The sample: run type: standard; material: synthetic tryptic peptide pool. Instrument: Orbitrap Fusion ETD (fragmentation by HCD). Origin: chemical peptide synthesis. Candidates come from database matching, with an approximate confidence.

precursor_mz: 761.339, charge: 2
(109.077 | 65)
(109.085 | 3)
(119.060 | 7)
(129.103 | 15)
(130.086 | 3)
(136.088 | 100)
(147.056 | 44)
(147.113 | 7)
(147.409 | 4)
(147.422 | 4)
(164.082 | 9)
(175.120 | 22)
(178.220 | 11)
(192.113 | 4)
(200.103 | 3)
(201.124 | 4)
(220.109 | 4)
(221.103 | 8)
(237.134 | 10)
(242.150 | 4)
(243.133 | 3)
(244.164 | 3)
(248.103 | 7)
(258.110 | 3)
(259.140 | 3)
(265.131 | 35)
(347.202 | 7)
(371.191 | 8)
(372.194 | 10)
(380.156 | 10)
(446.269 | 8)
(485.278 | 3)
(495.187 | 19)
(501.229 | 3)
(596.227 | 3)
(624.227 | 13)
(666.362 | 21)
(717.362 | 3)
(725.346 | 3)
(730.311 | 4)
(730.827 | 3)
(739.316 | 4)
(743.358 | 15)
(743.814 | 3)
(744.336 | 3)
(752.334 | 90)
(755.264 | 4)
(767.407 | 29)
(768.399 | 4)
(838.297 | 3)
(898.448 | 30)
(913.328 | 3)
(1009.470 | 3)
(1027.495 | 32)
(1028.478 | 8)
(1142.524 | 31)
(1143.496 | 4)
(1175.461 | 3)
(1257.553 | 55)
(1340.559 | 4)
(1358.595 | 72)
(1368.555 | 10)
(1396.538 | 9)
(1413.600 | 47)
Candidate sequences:
- (+26)-HTDDEMTGYVATR (more likely than not)
Neutral mass: 1520.663 Da
Labelled peaks: 136.088 (a(1)) | 752.334 (precursor-H2O^2) | 1358.595 (y(12)) | 1257.553 (y(11)) | 265.131 (b(2)) | 1027.495 (y(9)) | 1142.524 (y(10)) | 898.448 (y(8)) | 767.407 (y(7)) | 175.120 (y(1)) | 666.362 (y(6)) | 495.187 (b(4)) | 624.227 (b(5)) | 237.134 (a(2)) | 380.156 (b(3)) | 164.082 (b(1)) | 446.269 (y(4)) | 347.202 (y(3)) | 755.264 (b(6)) | 768.399 (y(7) M+1) | 1340.559 (y(12)-H2O) | 838.297 (b(7)-H2O) | 259.140 (y(2)-NH3) | 1009.470 (y(9)-H2O) | 913.328 (b(8)) | 596.227 (a(5)) | 1175.461 (b(10))